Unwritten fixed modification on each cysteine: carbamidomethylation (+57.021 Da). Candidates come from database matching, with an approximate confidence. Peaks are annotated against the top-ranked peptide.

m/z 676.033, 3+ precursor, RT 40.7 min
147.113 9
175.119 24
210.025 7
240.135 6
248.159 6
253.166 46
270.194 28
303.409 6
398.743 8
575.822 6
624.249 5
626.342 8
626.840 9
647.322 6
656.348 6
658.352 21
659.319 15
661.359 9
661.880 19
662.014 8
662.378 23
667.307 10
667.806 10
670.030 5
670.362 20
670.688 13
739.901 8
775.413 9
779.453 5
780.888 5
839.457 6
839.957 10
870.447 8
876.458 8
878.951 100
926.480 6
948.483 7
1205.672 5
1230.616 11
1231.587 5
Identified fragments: {"y1 +R": 175.119, "y7": 775.413, "y8 +T": 876.458, "y11 +PQE": 1230.616, "y14^2 +SSR": 780.888, "y16^2 +PV": 878.951, "b2 +LR": 270.194, "b7^2": 398.743, "b10^2 +PQE": 575.822, "b11^2 +T": 626.342, "b13^2 +VQ": 739.901, "b15^2 +AQ": 839.457, "b17^2 +SS": 926.480, "y6-NH3": 659.319, "y16-NH3^2": 870.447, "y17-NH3^2": 948.483, "b2-NH3": 253.166, "b7-NH3": 779.453, "precursor-H2O^3": 670.030, "precursor-NH3^3": 670.362, "b11^2+i": 626.840, "b15^2+i": 839.957}
Interpretation: LRPVSSRPQETVQAQSSR (confidence 0.90)
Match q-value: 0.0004 | Protein: Homologous recombination OB-fold protein (HROB, Q8N3J3) | Protein positions: 42-59 | Protein's organism: Homo sapiens | Order not shown by the fragments: L1-R2, P3-V4, S5-R7, P8-E10, V12-Q13, A14-Q15

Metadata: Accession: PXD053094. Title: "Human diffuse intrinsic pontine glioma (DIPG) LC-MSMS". The biological material was derived from Homo sapiens. Recorded for this sample: material: anti-Flag immunoprecipitate from whole-cell lysate; extract: Flag affinity pull-down, SDS-PAGE gel bands. Proteins were digested with trypsin. Instrument used: Q Exactive HF. Fragmentation used: HCD.